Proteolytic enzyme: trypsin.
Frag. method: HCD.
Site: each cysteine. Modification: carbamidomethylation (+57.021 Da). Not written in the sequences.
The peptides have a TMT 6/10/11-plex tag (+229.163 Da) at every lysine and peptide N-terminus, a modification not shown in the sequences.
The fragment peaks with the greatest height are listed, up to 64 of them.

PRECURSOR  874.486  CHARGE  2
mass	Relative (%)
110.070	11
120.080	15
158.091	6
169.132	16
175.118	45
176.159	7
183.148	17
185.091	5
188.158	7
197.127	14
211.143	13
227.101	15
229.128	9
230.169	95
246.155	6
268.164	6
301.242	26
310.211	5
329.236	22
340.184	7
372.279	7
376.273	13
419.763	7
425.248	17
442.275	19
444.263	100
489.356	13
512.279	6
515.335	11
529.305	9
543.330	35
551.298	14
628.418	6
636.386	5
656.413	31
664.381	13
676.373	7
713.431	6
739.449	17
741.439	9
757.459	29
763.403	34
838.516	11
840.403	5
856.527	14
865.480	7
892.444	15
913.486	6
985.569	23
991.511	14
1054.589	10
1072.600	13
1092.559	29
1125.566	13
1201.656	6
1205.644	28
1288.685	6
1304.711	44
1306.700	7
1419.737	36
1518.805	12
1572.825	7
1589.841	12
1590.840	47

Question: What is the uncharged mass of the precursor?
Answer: 1746.957 Da, calculated as (m/z − 1.00728) × 2.

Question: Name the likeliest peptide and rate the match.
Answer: VDVLTVESFSPVAR (almost certain, 99%)

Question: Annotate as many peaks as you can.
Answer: [(120.080, "imm. F"), (158.091, "y1-NH3"), (169.132, "int PV-CO"), (175.118, "y1"), (185.091, "int SP"), (197.127, "int PV"), (229.128, "y2-NH3"), (230.169, "whole tag"), (246.155, "y2"), (268.164, "int PVA"), (301.242, "a1"), (329.236, "b1"), (425.248, "y4-NH3"), (442.275, "y4"), (444.263, "b2"), (512.279, "y5-NH3"), (515.335, "a3"), (529.305, "y5"), (543.330, "b3"), (628.418, "a4"), (656.413, "b4"), (676.373, "y6"), (739.449, "b5-H2O"), (757.459, "b5"), (763.403, "y7"), (838.516, "b6-H2O"), (856.527, "b6"), (865.480, "p-H2O++"), (892.444, "y8"), (985.569, "b7"), (991.511, "y9"), (1054.589, "b8-H2O"), (1072.600, "b8"), (1092.559, "y10"), (1201.656, "b9-H2O"), (1205.644, "y11"), (1288.685, "b10-H2O"), (1304.711, "y12"), (1306.700, "b10"), (1419.737, "y13")]

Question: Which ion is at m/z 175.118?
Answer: That peak, m/z 175.118, is y1: the last residue (R), charge 1+.

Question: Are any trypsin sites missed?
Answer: It has none.